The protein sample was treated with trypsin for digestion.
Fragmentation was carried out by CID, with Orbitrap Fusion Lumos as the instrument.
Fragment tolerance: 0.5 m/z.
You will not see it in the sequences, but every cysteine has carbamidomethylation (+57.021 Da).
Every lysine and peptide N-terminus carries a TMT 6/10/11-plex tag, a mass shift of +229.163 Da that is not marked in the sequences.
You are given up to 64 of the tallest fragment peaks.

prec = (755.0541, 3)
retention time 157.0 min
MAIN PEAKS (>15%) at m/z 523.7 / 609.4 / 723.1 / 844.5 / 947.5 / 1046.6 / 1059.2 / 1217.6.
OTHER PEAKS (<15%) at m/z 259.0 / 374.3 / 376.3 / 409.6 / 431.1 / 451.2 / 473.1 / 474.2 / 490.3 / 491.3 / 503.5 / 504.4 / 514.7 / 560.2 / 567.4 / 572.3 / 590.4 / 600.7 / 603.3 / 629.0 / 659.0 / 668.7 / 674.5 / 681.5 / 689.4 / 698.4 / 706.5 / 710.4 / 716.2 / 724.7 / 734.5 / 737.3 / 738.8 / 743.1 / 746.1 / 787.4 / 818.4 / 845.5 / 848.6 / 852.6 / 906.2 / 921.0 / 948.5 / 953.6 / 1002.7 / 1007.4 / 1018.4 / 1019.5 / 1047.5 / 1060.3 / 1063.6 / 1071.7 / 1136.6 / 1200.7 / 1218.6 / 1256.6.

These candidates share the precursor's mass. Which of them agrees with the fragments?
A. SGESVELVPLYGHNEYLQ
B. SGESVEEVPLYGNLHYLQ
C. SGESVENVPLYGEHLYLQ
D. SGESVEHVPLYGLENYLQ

Selected: B, SGESVEEVPLYGNLHYLQ. Matched b and y ions stand at 11 for A, 20 for B, 9 for C and 10 for D.

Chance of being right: 99%
Fragment assignments: 560.2 is y4+, 844.5 is y7+, 1007.4 is y8+, 1217.6 is y10+, 609.4 is y10++, 659.0 is y11++, 723.1 is y12++, 374.3 is b2+, 590.4 is b4+, 689.4 is b5+, 818.4 is b6+, 947.5 is b7+, 1046.6 is b8+, 523.7 is b8++, 1256.6 is b10+, 629.0 is b10++, 710.4 is b11++, 852.6 is b14++, 921.0 is b15++, 1002.7 is b16++, 1059.2 is b17++, 1200.7 is y10-NH3+, 845.5 is y7+ 13C, 948.5 is b7+ 13C, 1047.5 is b8+ 13C, 1218.6 is y10+ 13C